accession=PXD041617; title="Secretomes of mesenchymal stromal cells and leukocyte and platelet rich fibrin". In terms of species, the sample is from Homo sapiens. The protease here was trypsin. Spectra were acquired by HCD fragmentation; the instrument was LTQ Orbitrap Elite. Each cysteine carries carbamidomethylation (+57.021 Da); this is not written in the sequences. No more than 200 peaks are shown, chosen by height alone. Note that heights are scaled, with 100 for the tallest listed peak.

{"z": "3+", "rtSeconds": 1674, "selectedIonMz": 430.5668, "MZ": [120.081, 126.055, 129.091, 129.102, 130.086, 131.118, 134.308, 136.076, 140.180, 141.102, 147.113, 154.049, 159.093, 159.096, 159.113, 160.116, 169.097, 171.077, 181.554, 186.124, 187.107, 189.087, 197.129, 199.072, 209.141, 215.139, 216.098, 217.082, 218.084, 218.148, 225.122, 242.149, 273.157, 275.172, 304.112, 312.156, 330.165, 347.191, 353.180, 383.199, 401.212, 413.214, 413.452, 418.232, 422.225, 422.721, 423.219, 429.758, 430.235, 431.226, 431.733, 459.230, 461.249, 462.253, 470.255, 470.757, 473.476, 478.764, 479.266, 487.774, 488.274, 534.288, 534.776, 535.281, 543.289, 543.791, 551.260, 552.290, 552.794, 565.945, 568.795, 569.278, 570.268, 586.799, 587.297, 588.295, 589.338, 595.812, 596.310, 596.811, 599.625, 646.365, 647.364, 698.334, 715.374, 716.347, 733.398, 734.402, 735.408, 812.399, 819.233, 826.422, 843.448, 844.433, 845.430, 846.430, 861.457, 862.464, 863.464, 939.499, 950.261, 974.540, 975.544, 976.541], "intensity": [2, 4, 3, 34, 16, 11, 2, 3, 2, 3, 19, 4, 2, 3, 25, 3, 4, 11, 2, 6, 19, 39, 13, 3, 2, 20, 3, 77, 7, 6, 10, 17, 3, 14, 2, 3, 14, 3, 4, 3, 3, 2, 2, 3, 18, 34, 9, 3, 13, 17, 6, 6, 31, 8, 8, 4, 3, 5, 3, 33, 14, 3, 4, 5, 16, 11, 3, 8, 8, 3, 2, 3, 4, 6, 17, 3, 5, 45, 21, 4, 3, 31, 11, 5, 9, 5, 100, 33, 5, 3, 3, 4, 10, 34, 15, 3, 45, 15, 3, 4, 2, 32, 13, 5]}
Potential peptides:
#1 VSELQSGKWGAK | almost certain, 99%
Mods: none
Formula: C57H92N16O18
Monoisotopic mass: 1288.6776 Da
Intensity explained: 80%
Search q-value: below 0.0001
Protein's organism: Homo sapiens
Cleavage: one end was not made by the enzyme
Interpreted peaks: y1-18 at 129.10 | y1-17 at 130.09 | y1 at 147.11 | immonium W at 159.09 | a2 at 159.11 | a2 isotope at 160.12 | b2-18 at 169.10 | int GK at 186.12 | b2 at 187.11 | int SE-28 at 189.09 | int SE-18 at 199.07 | int QS at 216.10 | int SE at 217.08 | int SE isotope at 218.08 | y2 at 218.15 | int LQ at 242.15 | int SGK at 273.16 | y3 at 275.17 | int SEL-18 at 312.16 | int SEL at 330.17 | int QSGK at 401.21 | y8-18^2+ at 422.23 | y8-17^2+ at 422.72 | y8-17^2+ isotope at 423.22 | y4 at 461.25 | y4 isotope at 462.25 | y9-18^2+ at 478.76 | y9-18^2+ isotope at 479.27 | y9^2+ at 487.77 | y9^2+ isotope at 488.27 | y10-18^2+ at 543.29 | y10-18^2+ isotope at 543.79 | y10^2+ at 552.29 | y10^2+ isotope at 552.79 | y11-18^2+ at 586.80 | y11-17^2+ at 587.30 | y5 at 589.34 | y11^2+ at 595.81 | y11^2+ isotope at 596.31 | y11^2+ 2nd isotope at 596.81 | y6 at 646.37 | y6 isotope at 647.36 | y7 at 733.40 | y7 isotope at 734.40 | y7 2nd isotope at 735.41 | y8-18 at 843.45 | y8-17 at 844.43 | y8-17 isotope at 845.43 | y8-17 2nd isotope at 846.43 | y8 at 861.46 | y8 isotope at 862.46 | y8 2nd isotope at 863.46 | y9 at 974.54 | y9 isotope at 975.54 | y9 2nd isotope at 976.54